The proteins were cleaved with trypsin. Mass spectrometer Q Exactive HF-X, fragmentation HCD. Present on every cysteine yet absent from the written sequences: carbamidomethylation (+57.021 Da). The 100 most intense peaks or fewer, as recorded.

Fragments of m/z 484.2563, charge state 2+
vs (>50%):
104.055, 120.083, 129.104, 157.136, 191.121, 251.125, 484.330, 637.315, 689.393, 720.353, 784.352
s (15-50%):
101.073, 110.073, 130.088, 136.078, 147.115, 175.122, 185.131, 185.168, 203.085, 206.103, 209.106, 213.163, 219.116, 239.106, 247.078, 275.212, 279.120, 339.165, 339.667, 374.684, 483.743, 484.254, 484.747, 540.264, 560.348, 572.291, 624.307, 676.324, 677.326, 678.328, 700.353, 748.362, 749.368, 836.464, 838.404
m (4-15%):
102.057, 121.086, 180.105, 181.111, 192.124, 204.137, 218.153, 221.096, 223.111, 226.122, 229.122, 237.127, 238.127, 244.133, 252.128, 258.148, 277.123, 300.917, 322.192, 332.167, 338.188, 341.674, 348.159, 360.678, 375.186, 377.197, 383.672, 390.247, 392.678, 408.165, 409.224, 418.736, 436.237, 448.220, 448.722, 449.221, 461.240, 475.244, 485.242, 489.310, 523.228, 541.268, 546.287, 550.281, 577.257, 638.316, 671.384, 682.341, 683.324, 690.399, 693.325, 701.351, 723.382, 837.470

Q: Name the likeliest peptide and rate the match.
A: MFEAVDKK (confidence 0.99)

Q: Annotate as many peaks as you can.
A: 102.057 [imm. E], 104.055 [imm. M], 120.083 [imm. F], 121.086 [imm. F isotope], 129.104 [y1-H2O], 130.088 [y1-NH3], 147.115 [y1], 251.125 [a2], 252.128 [a2 isotope], 275.212 [y2], 279.120 [b2], 348.159 [internal FEA], 408.165 [b3], 418.736 [y7^2], 484.254 [precursor^2], 489.310 [y4], 560.348 [y5], 671.384 [y6-H2O], 689.393 [y6], 690.399 [y6 isotope], 836.464 [y7], 837.470 [y7 isotope]
Probably mixed in: ALM(ox)SNNFR, charge 2, m/z 484.74; its peaks: 175.122 [y1], 185.131 [b2], 322.192 [y2], 332.167 [b3], 436.237 [y3], 550.281 [y4], 637.315 [y5], 784.352 [y6]